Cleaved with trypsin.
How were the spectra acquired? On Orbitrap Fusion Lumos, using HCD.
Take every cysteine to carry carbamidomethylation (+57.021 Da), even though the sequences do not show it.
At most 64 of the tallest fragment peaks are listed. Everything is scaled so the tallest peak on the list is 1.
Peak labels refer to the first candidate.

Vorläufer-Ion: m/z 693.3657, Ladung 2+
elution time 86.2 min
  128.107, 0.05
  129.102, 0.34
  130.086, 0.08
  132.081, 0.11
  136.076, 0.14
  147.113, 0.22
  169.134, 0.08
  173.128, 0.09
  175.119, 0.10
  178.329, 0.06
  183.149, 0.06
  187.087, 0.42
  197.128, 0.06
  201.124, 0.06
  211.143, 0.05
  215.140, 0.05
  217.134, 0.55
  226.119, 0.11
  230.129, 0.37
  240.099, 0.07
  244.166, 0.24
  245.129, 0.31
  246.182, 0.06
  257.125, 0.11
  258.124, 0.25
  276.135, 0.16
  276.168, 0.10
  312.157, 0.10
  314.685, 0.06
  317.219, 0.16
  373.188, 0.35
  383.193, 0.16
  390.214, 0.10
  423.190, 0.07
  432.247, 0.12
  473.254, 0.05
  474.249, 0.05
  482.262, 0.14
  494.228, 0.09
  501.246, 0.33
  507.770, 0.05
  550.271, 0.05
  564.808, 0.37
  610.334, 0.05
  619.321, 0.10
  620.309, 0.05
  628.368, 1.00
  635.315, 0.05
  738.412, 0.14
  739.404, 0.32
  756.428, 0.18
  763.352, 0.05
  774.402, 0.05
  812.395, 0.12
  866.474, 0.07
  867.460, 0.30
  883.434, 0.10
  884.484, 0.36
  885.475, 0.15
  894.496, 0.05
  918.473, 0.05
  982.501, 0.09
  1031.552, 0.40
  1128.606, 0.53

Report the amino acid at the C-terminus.
K = lysine.

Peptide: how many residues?
Residue count: 12.

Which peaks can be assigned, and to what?
147.113 -> y1, 246.182 -> y2, 317.219 -> y3, 432.247 -> y4, 628.368 -> y6, 314.685 -> y6^2+, 756.428 -> y7, 884.484 -> y8, 1031.552 -> y9, 1128.606 -> y10, 564.808 -> y10^2+, 258.124 -> b2, 129.102 -> y1-H2O, 130.086 -> y1-NH3, 738.412 -> y7-H2O, 739.404 -> y7-NH3, 866.474 -> y8-H2O, 867.460 -> y8-NH3, 507.770 -> y9-NH3^2+, 230.129 -> a2, 169.134 -> internal PV-CO, 197.128 -> internal PV, 217.134 -> internal PF-CO, 226.119 -> internal QP, 245.129 -> internal PF, 257.125 -> internal QQ, 276.135 -> internal FQ, 312.157 -> internal PVD, 373.188 -> internal PFQ, 383.193 -> internal PVDA, 482.262 -> internal PVDAV, 501.246 -> internal PFQQ

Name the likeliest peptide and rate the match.
AWPFQQPVDAVK - firm

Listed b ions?
b2.

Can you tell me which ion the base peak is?
The peak at m/z 628.368 is the ion y6, which here means the last 6 residues (PVDAVK), charge 1+.

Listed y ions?
y1, y2, y3, y4, y6, y7, y8, y9 and y10.

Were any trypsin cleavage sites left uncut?
No.